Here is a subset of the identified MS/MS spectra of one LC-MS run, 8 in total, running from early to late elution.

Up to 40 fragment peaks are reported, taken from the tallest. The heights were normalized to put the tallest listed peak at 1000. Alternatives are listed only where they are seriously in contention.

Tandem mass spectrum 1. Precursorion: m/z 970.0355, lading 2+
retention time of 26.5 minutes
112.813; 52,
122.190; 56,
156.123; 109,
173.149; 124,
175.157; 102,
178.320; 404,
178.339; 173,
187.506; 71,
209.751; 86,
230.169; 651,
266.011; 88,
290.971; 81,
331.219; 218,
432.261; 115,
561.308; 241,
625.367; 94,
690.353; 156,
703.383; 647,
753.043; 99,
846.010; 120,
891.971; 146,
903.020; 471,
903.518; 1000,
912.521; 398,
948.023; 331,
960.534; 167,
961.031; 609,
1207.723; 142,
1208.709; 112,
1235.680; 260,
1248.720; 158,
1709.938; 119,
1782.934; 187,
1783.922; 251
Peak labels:
703.383  y4
1248.720  y7
331.219  b1
432.261  b2
561.308  b3
690.353  b4
1235.680  b7
903.020  b10^2+
960.534  prec-H2O^2+
961.031  prec-NH3^2+
230.169  whole tag
903.518  b10^2+ M+1
Interpretation: (tmt)-TTEETSK(tmt)PK(tmt)DD picked at isotope +1
Match probability: 0.99
Calculated mass: 1937.0562 Da
Protein: Calpastatin (CAST, P20810)

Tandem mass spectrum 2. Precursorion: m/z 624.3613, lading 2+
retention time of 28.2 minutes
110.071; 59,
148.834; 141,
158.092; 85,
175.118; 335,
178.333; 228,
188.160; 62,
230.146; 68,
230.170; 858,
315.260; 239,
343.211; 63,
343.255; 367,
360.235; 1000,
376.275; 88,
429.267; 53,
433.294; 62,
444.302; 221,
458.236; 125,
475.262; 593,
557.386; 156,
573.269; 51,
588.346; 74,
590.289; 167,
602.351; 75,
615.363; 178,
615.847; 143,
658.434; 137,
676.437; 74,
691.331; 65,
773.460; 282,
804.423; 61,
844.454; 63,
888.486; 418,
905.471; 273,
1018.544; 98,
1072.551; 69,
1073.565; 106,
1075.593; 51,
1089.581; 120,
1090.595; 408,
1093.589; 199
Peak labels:
175.118  y1
475.262  y4
590.289  y5
691.331  y6
804.423  y7
905.471  y8
343.255  b1
444.302  b2
557.386  b3
658.434  b4
773.460  b5
158.092  y1-NH3
458.236  y4-NH3
315.260  a1
615.847  prec-NH3^2+
230.170  whole tag
Interpretation: (tmt)-LTLTDAQTR
Match probability: 0.99
Calculated mass: 1246.7084 Da
Protein: Plakophilin-4 (PKP4, Q99569)

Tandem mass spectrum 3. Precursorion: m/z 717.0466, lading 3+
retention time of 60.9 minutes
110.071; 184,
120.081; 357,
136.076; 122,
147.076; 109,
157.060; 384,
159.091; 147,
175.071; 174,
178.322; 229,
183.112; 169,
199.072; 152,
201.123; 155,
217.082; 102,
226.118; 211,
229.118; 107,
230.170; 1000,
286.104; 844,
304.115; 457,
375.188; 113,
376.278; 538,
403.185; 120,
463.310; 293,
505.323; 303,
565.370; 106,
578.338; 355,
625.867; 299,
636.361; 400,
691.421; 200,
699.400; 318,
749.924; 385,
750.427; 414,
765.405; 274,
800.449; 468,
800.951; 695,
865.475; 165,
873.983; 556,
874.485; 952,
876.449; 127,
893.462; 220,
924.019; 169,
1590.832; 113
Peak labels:
376.278  y1
505.323  y2
636.361  y3
765.405  y4
893.462  y5
625.867  y6^2+
699.400  y7^2+
749.924  y8^2+
800.449  y9^2+
873.983  y10^2+
175.071  b2
304.115  b3
403.185  b4
865.475  y10-NH3^2+
157.060  b2-H2O
286.104  b3-H2O
147.076  a2
375.188  a4
199.072  int(SE-H2O)
201.123  int(EV-CO)
217.082  int(SE)
229.118  int(EV)
120.081  immonium F
230.170  whole tag
750.427  y8^2+ M+1
800.951  y9^2+ M+1
874.485  y10^2+ M+1
Interpretation: SSEVFTTFK(tmt)QEMEK(tmt)
Match probability: 0.99
Calculated mass: 2148.1179 Da
Protein: Alpha-taxilin (TXLNA, P40222)

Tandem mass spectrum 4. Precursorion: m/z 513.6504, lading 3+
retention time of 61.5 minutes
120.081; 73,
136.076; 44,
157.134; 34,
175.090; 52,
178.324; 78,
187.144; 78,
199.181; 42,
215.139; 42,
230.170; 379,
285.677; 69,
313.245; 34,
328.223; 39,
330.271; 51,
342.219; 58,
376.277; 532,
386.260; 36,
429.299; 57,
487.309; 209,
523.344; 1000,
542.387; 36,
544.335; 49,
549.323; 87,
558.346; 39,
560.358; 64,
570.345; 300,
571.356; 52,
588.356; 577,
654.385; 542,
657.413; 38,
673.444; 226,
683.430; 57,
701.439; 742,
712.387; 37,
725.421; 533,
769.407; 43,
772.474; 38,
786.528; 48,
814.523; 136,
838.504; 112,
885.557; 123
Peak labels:
376.277  y1
523.344  y2
654.385  y3
725.421  y4
838.504  y5
487.309  b2
588.356  b3
701.439  b4
814.523  b5
885.557  b6
570.345  b3-H2O
285.677  b3-H2O^2+
683.430  b4-H2O
342.219  b4-H2O^2+
330.271  a1
560.358  a3
673.444  a4
786.528  a5
187.144  int(TL-CO)
215.139  int(TL)
328.223  int(TLL)
120.081  immonium F
230.170  whole tag
Interpretation: K(tmt)ETLLAMFK(tmt)
Match probability: 0.95
Calculated mass: 1537.9308 Da
Protein: Threonine--tRNA ligase 1, cytoplasmic (TARS1, P26639)

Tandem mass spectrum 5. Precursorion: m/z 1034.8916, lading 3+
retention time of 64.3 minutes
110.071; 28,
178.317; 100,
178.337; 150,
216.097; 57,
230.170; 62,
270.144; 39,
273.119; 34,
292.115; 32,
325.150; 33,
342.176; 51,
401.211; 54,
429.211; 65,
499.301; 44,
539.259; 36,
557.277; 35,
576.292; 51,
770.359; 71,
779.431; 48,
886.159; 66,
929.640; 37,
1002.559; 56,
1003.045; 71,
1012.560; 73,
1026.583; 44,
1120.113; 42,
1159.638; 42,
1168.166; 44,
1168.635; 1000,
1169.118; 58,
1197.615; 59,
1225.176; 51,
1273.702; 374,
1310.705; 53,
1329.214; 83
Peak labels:
576.292  y5
770.359  y7
1197.615  y12
1310.705  y13
1012.560  y18^2+
1120.113  y20^2+
1168.635  y21^2+
1225.176  y22^2+
1273.702  y23^2+
216.097  b2
273.119  b3
429.211  b5
557.277  b6
1159.638  y21-H2O^2+
1329.214  y24-NH3^2+
539.259  b6-H2O
401.211  a5
342.176  int(QGGV)
110.071  immonium H
230.170  whole tag
Interpretation: SQGGVQPIPSQGGK(tmt)LEIAGTVVGHWAGSR
Match probability: 0.90
Calculated mass: 3101.6573 Da
Protein: Constitutive coactivator of PPAR-gamma-like protein 1 (FAM120A, Q9NZB2)

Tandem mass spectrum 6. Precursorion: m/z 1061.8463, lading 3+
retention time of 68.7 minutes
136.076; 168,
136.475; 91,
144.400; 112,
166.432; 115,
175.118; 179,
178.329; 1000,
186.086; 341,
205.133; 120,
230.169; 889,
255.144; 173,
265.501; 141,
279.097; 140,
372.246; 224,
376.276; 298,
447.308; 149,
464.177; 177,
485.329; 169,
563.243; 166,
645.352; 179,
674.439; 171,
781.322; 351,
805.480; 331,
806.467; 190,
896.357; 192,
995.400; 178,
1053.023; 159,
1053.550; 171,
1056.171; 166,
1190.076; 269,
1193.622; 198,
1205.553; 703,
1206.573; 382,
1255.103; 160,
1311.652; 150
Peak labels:
175.118  y1
781.322  y6
896.357  y7
1205.553  y10
1190.076  y19^2+
186.086  b2
464.177  b4
563.243  b5
255.144  y2-NH3
1056.171  prec-NH3^3+
136.076  immonium Y
230.169  whole tag
Interpretation: ANYDVLESQK(tmt)GIGMNEPLVDC(cam)EGYPR
Match probability: 0.90
Calculated mass: 3182.5215 Da
Protein: 26S proteasome non-ATPase regulatory subunit 9 (PSMD9, O00233)

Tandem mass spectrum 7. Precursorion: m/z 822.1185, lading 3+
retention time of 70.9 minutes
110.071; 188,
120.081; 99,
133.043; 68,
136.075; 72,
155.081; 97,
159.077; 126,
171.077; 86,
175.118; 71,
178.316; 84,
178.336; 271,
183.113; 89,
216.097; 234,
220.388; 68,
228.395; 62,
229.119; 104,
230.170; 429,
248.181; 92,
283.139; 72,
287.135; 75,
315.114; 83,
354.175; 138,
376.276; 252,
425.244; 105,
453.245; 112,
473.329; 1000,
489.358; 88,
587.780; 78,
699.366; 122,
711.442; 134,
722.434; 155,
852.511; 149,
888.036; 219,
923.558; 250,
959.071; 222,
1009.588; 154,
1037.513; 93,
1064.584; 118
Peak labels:
376.276  y1
473.329  y2
711.442  y4
722.434  y8^2+
852.511  y10^2+
888.036  y11^2+
923.558  y12^2+
959.071  y13^2+
1009.588  y14^2+
159.077  b2
216.097  b3
287.135  b4
110.071  immonium H
120.081  immonium F
133.043  immonium C(cam)
230.170  whole tag
Interpretation: SAGAC(cam)TAAAFLK(tmt)EFVTHPK(tmt)
Match probability: 0.99
Calculated mass: 2463.3350 Da
Protein: Cytosol aminopeptidase (LAP3, P28838)

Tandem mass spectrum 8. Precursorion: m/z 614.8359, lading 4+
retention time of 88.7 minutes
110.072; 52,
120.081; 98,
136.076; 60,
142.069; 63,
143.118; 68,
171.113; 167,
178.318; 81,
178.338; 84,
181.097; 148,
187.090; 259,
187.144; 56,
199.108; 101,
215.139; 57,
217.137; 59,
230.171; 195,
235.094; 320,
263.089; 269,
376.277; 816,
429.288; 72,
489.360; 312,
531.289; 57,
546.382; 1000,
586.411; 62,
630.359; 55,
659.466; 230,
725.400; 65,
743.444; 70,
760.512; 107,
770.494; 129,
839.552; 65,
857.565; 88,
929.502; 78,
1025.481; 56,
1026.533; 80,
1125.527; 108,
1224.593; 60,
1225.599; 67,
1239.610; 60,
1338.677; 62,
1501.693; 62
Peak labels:
376.277  y1
489.360  y2
546.382  y3
659.466  y4
760.512  y5
857.565  y6
429.288  y6^2+
263.089  b2
839.552  y6-H2O
235.094  a2
143.118  int(AV-CO)
171.113  int(AV)
181.097  int(PT-H2O)
187.144  int(IT-CO)
199.108  int(PT)
215.139  int(IT)
110.072  immonium H
230.171  whole tag
Interpretation: MMITSQDVLHSWAVPTLGLK(tmt)
Match probability: 0.90
Calculated mass: 2455.3170 Da
Protein: Cytochrome c oxidase subunit 2 (MT-CO2, P00403)

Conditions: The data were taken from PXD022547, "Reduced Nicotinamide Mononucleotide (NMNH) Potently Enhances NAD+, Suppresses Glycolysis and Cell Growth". The sample under study is from Homo sapiens. Sample conditions: material: cultured cells. Peptides were generated by digestion with trypsin. Precursors were fragmented using HCD; instrument: Orbitrap Fusion Lumos.